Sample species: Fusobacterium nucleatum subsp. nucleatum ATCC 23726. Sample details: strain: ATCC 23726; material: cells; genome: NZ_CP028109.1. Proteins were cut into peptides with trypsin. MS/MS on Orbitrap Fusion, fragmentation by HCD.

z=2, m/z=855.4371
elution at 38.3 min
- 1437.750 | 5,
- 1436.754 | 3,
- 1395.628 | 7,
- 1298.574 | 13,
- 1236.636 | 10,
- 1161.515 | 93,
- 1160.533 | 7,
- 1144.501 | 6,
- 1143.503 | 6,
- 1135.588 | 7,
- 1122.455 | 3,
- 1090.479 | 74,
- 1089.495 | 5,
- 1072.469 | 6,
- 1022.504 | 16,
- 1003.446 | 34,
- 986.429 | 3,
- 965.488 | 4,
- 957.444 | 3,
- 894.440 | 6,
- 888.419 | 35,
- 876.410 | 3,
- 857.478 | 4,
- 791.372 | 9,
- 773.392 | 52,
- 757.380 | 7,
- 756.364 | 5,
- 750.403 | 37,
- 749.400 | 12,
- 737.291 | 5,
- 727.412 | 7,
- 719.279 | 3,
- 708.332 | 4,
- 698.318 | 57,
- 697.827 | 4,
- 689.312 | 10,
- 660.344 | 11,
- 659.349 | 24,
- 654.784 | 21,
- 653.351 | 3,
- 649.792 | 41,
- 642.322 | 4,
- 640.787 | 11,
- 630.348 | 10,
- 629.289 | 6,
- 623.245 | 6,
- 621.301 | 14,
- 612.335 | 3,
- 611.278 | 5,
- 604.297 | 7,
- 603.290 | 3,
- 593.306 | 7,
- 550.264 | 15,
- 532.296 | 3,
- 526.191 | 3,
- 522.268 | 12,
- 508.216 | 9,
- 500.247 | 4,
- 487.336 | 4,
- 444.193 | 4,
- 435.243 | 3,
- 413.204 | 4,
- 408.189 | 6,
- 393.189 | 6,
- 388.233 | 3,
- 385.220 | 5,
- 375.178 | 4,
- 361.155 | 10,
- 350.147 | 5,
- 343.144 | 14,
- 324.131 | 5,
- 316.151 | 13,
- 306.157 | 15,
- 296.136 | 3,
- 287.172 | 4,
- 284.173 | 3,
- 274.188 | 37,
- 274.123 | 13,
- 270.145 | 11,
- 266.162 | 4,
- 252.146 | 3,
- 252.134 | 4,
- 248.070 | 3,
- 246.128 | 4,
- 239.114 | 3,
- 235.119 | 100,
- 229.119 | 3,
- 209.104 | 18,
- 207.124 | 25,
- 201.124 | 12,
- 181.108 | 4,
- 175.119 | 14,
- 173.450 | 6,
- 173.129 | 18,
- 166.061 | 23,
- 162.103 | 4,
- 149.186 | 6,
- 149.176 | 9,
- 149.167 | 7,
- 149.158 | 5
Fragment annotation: 284.173 -> y2; 385.220 -> y3; 500.247 -> y4; 629.289 -> y5; 757.380 -> y6; 894.440 -> y7; 965.488 -> y8; 1022.504 -> y9; 1135.588 -> y10; 1236.636 -> y11; 1436.754 -> y13; 274.123 -> b2; 361.155 -> b3; 266.162 -> y2-H2O; 611.278 -> y5-H2O; 343.144 -> b3-H2O; 532.296 -> b10-H2O^2+; 246.128 -> a2
Best candidate: LC[Carbamidomethyl]SITIGAHKEDTHK, strong, 90%
Modifications: carbamidomethylation on C2
Error: +1.7 ppm
Intensity explained: 10%
Bonds covered: 12 of 14
Source protein: Uncharacterized protein (HMPREF0397_0383, D5RAZ8)
Organism: Fusobacterium nucleatum
Precursor neutral mass: 1708.860 Da